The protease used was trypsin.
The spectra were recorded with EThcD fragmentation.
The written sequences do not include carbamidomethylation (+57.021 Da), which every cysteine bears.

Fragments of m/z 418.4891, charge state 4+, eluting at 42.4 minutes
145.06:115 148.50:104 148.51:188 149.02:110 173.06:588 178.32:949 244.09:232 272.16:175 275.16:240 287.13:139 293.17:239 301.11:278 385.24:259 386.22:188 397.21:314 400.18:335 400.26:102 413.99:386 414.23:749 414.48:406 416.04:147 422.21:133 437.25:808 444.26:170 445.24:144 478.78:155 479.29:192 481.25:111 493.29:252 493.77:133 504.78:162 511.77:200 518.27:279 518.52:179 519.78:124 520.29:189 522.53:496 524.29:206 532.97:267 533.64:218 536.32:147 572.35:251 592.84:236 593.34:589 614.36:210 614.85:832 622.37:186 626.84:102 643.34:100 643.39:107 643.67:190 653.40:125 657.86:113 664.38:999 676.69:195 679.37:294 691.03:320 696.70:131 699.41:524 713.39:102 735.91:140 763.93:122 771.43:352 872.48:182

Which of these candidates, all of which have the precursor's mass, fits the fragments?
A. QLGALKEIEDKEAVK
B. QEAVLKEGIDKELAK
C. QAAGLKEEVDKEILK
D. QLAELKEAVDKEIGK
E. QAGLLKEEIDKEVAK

B. Matching b, y, c and z ions: 3 for A, 15 for B, 3 for C, 2 for D and 3 for E.

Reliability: fairly high
Could also be: QDAILKEGIDKELAK, very low
Matched peaks, assuming the first:
m/z 614.85: c11(2+)
m/z 437.25: y8(2+)
m/z 414.23: prec-NH3(4+)
m/z 699.41: z13(2+)
m/z 414.48: prec-NH3(4+) 13C
m/z 413.99: prec-H2O(4+)
m/z 771.43: c14(2+)
m/z 679.37: c12(2+)
m/z 493.29: c9(2+)
m/z 572.35: z5
m/z 614.36: z11(2+)
m/z 622.37: y11(2+)
m/z 872.48: c8
m/z 444.26: z4
m/z 445.24: c4
m/z 735.91: c13(2+)
m/z 493.77: z9(2+)
m/z 763.93: z14(2+)